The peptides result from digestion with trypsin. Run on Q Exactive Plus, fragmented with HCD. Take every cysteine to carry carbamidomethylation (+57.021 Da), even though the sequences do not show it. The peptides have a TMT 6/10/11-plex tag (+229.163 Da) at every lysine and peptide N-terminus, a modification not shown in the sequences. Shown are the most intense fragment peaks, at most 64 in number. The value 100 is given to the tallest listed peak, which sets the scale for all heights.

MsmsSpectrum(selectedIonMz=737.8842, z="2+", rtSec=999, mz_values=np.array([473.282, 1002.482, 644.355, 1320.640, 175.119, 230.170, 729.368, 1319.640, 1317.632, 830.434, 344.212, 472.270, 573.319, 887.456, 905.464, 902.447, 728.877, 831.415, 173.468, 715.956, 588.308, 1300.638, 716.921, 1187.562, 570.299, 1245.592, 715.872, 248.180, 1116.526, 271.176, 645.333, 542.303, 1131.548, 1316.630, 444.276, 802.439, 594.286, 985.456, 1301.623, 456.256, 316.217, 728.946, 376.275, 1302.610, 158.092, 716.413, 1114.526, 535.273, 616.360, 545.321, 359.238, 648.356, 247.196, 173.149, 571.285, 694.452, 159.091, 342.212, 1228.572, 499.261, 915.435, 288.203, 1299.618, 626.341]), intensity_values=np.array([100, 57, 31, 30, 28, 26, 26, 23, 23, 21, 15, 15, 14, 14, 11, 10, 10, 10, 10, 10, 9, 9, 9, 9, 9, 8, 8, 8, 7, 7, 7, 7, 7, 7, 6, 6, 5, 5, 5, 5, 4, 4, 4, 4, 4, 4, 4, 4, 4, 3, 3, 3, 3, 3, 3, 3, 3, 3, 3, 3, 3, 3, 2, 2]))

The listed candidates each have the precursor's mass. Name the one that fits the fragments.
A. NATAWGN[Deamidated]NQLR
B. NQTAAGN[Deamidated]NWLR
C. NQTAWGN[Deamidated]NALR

NQTAWGN[Deamidated]NALR, option C.

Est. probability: 0.99
Explained peaks: 158.092 (y1-NH3), 159.091 (imm W), 175.119 (y1), 230.170 (cleaved tag), 271.176 (y2-NH3), 288.203 (y2), 316.217 (a1), 342.212 (y3-NH3), 344.212 (b1), 359.238 (y3), 444.276 (a2), 456.256 (y4-NH3), 472.270 (b2), 473.282 (y4), 545.321 (a3), 571.285 (y5-NH3), 573.319 (b3), 588.308 (y5), 616.360 (a4), 626.341 (b4-H2O), 644.355 (b4), 645.333 (y6), 728.877 (p-H2O++), 729.368 (p-NH3++), 802.439 (a5), 830.434 (b5), 831.415 (y7), 887.456 (b6), 902.447 (y8), 985.456 (b7-NH3), 1002.482 (b7), 1114.526 (y10-NH3), 1116.526 (b8), 1131.548 (y10), 1187.562 (b9), 1300.638 (b10)